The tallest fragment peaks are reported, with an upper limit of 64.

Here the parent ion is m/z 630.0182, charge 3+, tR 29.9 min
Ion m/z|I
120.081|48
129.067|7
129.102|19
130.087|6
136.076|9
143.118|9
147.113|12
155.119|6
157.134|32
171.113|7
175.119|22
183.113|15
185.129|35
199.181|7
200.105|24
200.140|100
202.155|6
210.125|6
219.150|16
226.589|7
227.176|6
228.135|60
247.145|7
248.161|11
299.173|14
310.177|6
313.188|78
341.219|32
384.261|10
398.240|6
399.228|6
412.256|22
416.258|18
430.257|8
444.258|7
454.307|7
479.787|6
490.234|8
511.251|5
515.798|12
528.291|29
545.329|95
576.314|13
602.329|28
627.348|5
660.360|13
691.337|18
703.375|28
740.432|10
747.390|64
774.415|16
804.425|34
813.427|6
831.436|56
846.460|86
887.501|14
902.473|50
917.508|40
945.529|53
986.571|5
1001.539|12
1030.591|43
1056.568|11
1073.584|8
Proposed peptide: KKDPGTIFVAGATGQ(+0.98)AGIR (0.95)
Chemical formula: C83H138N24O26
Precursor error: +6.0 ppm
Residues whose order the peaks leave open: D3-T6, G14-I18
Interpreted peaks: immonium F at 120.08, b_2^2 at 129.10, y_1 at 175.12, internal AGA at 200.11, internal VAG at 228.14, internal VAGA at 299.17, b_8^2 at 444.26, y_6 at 602.33, b_6 at 627.35, y_7 at 703.38, b_7 at 740.43, y_8 at 774.42, y_9-18 at 813.43, y_9 at 831.44, b_8 at 887.50, y_10 at 902.47, b_9 at 986.57, y_11 at 1001.54

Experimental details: The specimen is from Arabidopsis thaliana. The sample: strain: Col-0; genotype: wild type; treatment: 15N metabolic labelling. The sample was digested using trypsin. Instrument = Orbitrap Exploris 240; fragmentation = HCD.